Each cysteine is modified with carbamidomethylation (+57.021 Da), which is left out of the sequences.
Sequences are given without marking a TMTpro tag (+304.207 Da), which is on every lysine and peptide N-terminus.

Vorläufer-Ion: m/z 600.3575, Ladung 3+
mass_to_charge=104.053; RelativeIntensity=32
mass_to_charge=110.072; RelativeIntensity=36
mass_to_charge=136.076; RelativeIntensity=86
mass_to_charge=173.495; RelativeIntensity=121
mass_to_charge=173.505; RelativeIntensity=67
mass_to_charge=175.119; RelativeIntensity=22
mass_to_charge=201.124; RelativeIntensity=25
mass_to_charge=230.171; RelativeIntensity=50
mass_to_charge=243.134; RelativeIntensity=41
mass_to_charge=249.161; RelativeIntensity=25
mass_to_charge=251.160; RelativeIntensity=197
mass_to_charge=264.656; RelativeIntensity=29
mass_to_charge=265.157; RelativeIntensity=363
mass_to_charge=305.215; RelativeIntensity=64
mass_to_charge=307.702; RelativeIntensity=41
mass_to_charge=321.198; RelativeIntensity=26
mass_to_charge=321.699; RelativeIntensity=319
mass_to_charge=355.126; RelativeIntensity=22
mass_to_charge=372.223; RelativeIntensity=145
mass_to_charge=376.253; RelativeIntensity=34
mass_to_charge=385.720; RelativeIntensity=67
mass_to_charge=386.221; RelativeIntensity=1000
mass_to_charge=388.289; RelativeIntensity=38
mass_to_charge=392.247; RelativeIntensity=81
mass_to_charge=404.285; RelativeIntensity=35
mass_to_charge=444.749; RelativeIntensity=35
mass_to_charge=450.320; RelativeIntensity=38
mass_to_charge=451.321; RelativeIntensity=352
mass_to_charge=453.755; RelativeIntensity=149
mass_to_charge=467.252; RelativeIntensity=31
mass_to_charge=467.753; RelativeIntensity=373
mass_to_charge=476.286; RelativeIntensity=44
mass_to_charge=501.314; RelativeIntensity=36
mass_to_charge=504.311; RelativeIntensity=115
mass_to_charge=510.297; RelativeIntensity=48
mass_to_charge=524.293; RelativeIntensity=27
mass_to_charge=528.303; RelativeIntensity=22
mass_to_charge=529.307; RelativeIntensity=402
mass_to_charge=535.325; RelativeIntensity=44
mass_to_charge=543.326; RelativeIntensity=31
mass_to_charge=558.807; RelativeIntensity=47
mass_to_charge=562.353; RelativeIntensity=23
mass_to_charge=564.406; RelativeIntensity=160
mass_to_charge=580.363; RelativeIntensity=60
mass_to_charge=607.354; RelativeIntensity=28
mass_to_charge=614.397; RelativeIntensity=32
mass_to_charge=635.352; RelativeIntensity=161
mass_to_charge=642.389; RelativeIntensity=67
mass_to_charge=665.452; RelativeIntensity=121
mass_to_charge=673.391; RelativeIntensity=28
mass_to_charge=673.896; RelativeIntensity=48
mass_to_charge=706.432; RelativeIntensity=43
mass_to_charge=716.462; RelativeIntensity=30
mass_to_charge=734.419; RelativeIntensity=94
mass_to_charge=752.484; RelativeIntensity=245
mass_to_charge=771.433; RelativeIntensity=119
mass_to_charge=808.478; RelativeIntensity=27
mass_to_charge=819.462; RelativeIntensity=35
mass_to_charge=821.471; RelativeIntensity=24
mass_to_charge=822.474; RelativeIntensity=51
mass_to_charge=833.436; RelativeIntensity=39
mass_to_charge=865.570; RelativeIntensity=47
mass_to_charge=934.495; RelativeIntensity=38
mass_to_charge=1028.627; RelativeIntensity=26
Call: SHLEYLSTLK
How sure: almost certain, 99%
Modified residues: only the fixed ones | Elemental formula: C70[13C]14H137N15[15N]4O23 | Precursor mass error: +1.2 ppm | Backbone bonds with an ion: 9 of 9 | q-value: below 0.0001 | Order not fixed by the main ion series: none
Fragment ions: 451.321 y(1), 564.406 y(2), 665.452 y(3), 752.484 y(4), 865.570 y(5), 1028.627 y(6), 392.247 b(1), 529.307 b(2), 265.157 b(2)++, 642.389 b(3), 321.699 b(3)++, 771.433 b(4), 386.221 b(4)++, 934.495 b(5), 467.753 b(5)++, 524.293 b(6)++, 558.807 b(7)-H2O++, 501.314 a(2), 614.397 a(3), 201.124 int(LS), 243.134 int(LE), 110.072 immonium H, 136.076 immonium Y, 305.215 whole tag

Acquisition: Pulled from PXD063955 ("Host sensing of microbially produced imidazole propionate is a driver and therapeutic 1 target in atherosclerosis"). Derived from Mus musculus. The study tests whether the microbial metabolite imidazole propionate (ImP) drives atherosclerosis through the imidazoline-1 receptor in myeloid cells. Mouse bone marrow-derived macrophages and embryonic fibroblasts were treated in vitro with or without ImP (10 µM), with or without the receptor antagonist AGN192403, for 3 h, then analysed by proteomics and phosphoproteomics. Cleavage enzyme: trypsin. Which instrument and fragmentation? Orbitrap Fusion and HCD.